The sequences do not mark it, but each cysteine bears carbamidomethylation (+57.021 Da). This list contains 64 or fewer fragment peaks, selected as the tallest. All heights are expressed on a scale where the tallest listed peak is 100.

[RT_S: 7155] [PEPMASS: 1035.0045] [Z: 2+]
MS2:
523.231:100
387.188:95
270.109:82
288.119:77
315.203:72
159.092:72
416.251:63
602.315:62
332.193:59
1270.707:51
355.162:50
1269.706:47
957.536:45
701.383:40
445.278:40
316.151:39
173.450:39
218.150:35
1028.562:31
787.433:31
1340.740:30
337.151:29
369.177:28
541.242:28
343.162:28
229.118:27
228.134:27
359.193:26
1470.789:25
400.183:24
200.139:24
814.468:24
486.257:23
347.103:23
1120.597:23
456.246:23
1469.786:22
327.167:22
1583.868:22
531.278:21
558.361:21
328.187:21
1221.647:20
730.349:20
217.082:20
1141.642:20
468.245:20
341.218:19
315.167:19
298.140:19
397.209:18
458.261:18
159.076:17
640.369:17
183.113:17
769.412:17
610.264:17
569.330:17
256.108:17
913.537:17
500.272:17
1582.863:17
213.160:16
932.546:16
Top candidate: [-17.0265]-QVGSWSGYTYGINDIINAK, probability 99%
Formula: C94H137N23O30
Explained intensity: 36%
Bonds covered: 10 of 18
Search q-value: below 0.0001
Neutral mass: 2067.994 Da
Residues the ladder does not order: Q1-S4, S6-Y8, G11-I12, N13-D14, A18-K19
Fragment matches: 159.092 (imm. W), 183.113 (a2), 200.139 (y2-H2O), 218.150 (y2), 315.167 (y3-NH3), 327.167 (a4), 332.193 (y3), 337.151 (b4-H2O), 341.218 (IIN internal), 343.162 (IND internal), 355.162 (b4), 400.183 (GIND internal), 445.278 (y4), 456.246 (INDI internal), 523.231 (b5-H2O), 541.242 (b5), 558.361 (y5), 610.264 (b6-H2O), 787.433 (y7), 957.536 (y9), 1120.597 (y10), 1221.647 (y11)

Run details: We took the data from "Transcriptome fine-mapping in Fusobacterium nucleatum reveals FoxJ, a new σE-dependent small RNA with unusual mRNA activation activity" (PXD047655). Sample origin: Fusobacterium nucleatum subsp. nucleatum ATCC 23726. The sample: strain: ATCC 23726; material: cells; genome: NZ_CP028109.1. The protease here was trypsin. Fragment spectra were generated by HCD and measured on Orbitrap Fusion.